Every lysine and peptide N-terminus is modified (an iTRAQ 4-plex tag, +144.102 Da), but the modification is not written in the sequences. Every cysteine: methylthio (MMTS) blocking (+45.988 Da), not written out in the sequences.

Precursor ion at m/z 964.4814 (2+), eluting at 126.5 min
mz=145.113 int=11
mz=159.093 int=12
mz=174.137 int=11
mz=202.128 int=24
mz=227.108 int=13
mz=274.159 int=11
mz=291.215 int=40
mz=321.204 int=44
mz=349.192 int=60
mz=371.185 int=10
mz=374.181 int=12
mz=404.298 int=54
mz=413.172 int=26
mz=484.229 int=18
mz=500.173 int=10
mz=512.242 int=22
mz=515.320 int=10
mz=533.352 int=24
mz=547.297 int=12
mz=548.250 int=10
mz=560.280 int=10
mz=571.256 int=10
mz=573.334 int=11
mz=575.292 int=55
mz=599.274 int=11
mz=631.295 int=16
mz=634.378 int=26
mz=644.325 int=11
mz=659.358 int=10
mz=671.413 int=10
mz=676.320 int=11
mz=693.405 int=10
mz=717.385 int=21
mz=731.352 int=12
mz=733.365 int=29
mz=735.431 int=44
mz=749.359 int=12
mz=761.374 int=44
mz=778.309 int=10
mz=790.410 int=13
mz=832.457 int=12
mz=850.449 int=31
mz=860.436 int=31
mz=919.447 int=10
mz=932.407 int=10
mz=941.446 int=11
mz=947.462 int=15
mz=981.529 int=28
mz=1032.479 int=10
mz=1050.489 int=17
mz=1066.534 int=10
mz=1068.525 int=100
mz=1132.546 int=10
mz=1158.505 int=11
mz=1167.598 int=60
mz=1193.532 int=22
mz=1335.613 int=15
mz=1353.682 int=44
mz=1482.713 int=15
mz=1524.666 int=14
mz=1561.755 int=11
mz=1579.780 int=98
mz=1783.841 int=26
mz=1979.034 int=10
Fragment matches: 291.215 is y1 | 404.298 is y2 | 533.352 is y3 | 634.378 is y4 | 735.431 is y5 | 850.449 is y6 | 1068.525 is y8 | 1167.598 is y9 | 1353.682 is y10 | 1482.713 is y11 | 1579.780 is y12 | 202.128 is b1 | 349.192 is b2 | 575.292 is b4 | 761.374 is b5 | 860.436 is b6 | 947.462 is b7 | 1193.532 is b9 | 1524.666 is b12 | 515.320 is y3-H2O | 832.457 is y6-H2O | 733.365 is y11-NH3++ | 1561.755 is y12-H2O | 174.137 is a1 | 321.204 is a2 | 547.297 is a4 | 599.274 is int. PEWVS | 159.093 is W immonium
Leading candidate: GFPEWVSMDTTELK
Conf.: 99%
Runners-up: none close
Modified residues: only the fixed ones; Molecular formula: C82[13C]6H134N18[15N]2O26S; Mass error: -8.2 ppm; Matched intensity: 67%; Protein's organism: Acidithiobacillus ferrooxidans; Neutral mass: 1926.948 Da

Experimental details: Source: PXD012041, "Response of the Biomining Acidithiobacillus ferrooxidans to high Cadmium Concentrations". In terms of species, the sample is from Acidithiobacillus ferrooxidans ATCC 53993. For digestion, trypsin was used. What were the spectra measured on? TripleTOF 5600.